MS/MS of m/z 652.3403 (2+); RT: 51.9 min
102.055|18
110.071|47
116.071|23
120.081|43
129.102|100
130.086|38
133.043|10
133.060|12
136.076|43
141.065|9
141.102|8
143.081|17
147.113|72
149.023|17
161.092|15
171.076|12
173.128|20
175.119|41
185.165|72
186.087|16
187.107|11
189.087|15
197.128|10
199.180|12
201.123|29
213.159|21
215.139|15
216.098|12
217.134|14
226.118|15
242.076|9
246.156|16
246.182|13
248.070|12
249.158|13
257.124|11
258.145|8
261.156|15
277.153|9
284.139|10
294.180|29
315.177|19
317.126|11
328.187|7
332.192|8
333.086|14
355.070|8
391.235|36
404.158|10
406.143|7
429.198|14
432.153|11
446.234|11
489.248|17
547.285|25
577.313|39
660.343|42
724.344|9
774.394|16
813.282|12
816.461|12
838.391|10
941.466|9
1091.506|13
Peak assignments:
147.113 → y1 +K
261.156 → y2 +N
332.192 → y3 +A
446.234 → y4 +N
547.285 → y5 +T
816.461 → y8 +GVI
1091.506 → y10 +DC[Carbamidomethyl]
213.159 → b2 +LV
328.187 → b3 +D
129.102 → y1-H2O
130.086 → y1-NH3
185.165 → a2
317.126 → internal C[Carbamidomethyl]GV
333.086 → internal DC[Carbamidomethyl]G
432.153 → internal VDC[Carbamidomethyl]G
133.043 → Imm-C(cam)
Candidate: LVDC[Carbamidomethyl]GVITNANK
Reliability: 99%
Elemental formula: C54H94N16O19S
Error: +4.5 ppm
Cleavages seen: 8 of 11
Organism: Schistosoma mansoni

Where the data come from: The material is from Schistosoma mansoni. Sample conditions: material: male posterior third (back end); time: adult, 45 days after mouse infection; sex: male. The protease used was trypsin.